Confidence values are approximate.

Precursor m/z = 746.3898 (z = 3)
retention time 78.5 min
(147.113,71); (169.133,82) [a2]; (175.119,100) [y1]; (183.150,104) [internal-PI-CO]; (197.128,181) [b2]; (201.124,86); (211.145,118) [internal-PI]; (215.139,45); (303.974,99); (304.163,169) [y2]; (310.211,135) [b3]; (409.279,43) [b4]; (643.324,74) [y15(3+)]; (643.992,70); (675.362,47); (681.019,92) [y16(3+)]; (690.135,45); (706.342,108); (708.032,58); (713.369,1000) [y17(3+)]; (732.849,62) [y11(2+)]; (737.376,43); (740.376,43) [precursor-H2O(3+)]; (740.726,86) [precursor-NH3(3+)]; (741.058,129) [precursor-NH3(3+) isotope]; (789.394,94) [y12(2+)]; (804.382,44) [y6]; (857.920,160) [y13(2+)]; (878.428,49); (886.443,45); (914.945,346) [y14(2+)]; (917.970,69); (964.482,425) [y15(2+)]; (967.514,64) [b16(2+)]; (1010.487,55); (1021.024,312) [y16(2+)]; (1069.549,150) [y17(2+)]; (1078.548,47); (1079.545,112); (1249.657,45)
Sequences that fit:
1. VPIVNHLEFLRDEELEER | confident
Modifications: none; Chemical formula: C99H157N27O32; Calculated mass: 2236.1488 Da; Precursor mass error: -0.5 ppm; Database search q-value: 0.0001

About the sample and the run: The sample analysed here came from Bos taurus. Experimental condition: material: testes parenchyma. Cleaved with trypsin. MS/MS on Q Exactive, fragmentation by HCD.